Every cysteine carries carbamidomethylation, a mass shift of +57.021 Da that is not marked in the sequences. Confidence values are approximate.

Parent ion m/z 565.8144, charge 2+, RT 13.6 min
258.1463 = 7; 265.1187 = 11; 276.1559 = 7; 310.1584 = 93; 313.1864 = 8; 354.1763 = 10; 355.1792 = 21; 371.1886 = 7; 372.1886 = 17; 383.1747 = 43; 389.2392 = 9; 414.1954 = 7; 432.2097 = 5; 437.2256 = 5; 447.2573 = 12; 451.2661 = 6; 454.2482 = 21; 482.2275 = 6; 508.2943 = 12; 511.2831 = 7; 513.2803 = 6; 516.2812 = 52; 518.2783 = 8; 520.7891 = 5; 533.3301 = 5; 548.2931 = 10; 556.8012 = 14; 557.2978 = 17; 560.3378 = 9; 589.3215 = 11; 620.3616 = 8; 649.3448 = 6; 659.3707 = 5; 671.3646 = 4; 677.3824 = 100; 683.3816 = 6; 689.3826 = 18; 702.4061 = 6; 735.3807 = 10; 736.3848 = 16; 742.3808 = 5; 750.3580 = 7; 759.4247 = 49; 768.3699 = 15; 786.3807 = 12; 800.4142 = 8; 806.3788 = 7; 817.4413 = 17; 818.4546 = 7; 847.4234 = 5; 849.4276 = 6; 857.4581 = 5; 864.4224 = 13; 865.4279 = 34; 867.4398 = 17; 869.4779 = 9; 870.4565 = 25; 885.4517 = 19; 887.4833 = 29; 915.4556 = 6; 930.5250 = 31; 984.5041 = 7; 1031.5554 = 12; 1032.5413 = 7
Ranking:
1) VK(+226.08)GSSTVVK 0.90
Modifications: biotinylation on K2; Theoretical neutral mass: 1129.6165 Da; Precursor error: -2.0 ppm; Bonds covered: 6 of 8; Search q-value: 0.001; Observed mass: 1129.614 Da; Order not fixed by the main ion series: S5-T6, V8-K9
Matched peaks: {"437.2256": "b2-NH3", "454.2482": "b2", "516.2812": "y8^2", "533.3301": "y5", "557.2978": "precursor-NH3^2", "620.3616": "y6", "659.3707": "y7-H2O", "677.3824": "y7", "768.3699": "b6-H2O", "786.3807": "b6", "857.4581": "a7", "867.4398": "b7-H2O", "885.4517": "b7", "1031.5554": "y8"}

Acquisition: Source organism: Myxococcus xanthus. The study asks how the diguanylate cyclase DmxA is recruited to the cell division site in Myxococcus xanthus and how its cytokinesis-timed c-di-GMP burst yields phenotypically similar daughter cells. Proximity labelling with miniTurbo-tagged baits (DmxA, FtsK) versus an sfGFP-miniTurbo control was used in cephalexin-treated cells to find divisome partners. Sample conditions: material: cells; treatment: biotin 100 µM and cephalexin 35 µg/ml; time: 4 h; medium: 1% CTT liquid medium; extract: streptavidin enrichment of biotinylated proteins, on-bead tryptic digest. Proteins were cut into peptides with trypsin. Run on Orbitrap Exploris 480, fragmented with HCD.